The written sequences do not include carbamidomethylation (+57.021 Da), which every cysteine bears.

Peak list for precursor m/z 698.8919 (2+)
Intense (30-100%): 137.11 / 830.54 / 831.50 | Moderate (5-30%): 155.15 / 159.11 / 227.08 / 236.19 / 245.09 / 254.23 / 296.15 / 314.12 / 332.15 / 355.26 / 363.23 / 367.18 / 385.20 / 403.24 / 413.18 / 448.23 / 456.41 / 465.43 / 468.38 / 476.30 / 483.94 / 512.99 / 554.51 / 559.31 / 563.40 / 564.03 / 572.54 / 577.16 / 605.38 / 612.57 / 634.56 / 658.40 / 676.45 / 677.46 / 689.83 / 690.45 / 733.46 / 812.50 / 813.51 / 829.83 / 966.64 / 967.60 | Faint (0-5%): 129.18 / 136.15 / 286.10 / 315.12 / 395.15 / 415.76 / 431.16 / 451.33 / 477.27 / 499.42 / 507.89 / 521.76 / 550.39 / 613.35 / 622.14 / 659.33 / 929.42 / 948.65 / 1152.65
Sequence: EDSVK[+8.0142]PGAHLTVK[+8.0142]
Confidence: very high, 99%
Formula: C48[13C]12H101N13[15N]4O20
Theoretical neutral mass: 1395.7693 Da
Mass error: -0.0 ppm
Matched intensity: 73%
Bond coverage: 12 of 12
Protein match: Heterogeneous nuclear ribonucleoprotein A3 (HNRNPA3, P51991)
Protein positions: 114-126
Measured neutral mass: 1395.769 Da
Identified fragments:
ion	m/z
y1-H2O	137.11
y1	155.15
b2-H2O	227.08
y2-H2O	236.19
b2	245.09
y2	254.23
b3-H2O	314.12
b3	332.15
y3	355.26
y7++	367.18
a4	403.24
b4-H2O	413.18
y8++	415.76
b4	431.16
y4-NH3	451.33
b9++	465.43
y4	468.38
y9++	483.94
b5-NH3	550.39
b11++	572.54
y11++	577.16
y5	605.38
y12++	634.56
y6-H2O	658.40
y6	676.45
y6 iso1	677.46
prec-H2O++	689.83
y7	733.46
y8-H2O	812.50
y8	830.54
y8 iso1	831.50
b9	929.42
y9-H2O	948.65
y9	966.64
y9 iso1	967.60
y11	1152.65

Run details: The sample was taken from Homo sapiens. Which instrument? Orbitrap Fusion. Expect fragment mass errors of up to 0.5 m/z.